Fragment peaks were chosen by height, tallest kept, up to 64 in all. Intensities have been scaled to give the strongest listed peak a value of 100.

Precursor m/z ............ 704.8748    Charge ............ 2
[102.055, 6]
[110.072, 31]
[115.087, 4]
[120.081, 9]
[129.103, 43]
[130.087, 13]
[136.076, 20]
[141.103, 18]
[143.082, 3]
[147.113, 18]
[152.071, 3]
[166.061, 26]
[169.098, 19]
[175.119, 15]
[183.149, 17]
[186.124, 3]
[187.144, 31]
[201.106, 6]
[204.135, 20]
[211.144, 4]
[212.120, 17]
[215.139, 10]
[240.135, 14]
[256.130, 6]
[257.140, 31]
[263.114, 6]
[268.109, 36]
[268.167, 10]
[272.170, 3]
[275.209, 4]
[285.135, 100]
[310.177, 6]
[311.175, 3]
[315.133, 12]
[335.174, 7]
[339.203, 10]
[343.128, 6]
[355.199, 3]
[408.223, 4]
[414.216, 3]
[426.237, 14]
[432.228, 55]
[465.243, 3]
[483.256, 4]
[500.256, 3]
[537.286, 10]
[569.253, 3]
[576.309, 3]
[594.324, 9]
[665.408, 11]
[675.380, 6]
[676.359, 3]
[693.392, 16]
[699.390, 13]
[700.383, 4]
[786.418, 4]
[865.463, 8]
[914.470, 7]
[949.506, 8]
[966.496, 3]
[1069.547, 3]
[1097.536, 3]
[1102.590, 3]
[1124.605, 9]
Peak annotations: {"147.113": "y1 +K", "204.135": "y2 +G", "335.174": "y3 +M", "432.228": "y4 +P", "699.390": "y7 +PAV", "786.418": "y8 +S", "914.470": "y10 +GA", "1124.605": "y12 +PI", "285.135": "b2 +FH", "129.103": "y1-H2O", "130.087": "y1-NH3", "186.124": "y2-H2O", "414.216": "y4-H2O", "257.140": "a2", "256.130": "internal ASP", "268.167": "internal PIG", "339.203": "internal PIGA", "355.199": "internal SPAV", "426.237": "internal PIGAS", "110.072": "immonium H", "120.081": "immonium F"}
Likeliest peptide: FHPIGASPAVPMGK [0.99]
Mods: none; Chemical formula: C65H101N17O16S; Mass error: +1.2 ppm; Share of listed intensity explained: 51%; Cleavages seen: 8 of 13; Organism: Neurospora crassa; Measured neutral mass: 1407.735 Da

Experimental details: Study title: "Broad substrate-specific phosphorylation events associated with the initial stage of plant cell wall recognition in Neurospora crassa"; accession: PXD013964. Organism: Neurospora crassa. The sample: strain: FGSC 2489; genotype: wild type; medium: Vogel's salts, pre-grown on 2% sucrose; treatment: D-galacturonic acid + L-rhamnose; dose: 1 mM each; time: 2 minute. Digestion enzyme: trypsin. Acquisition was done on Q Exactive.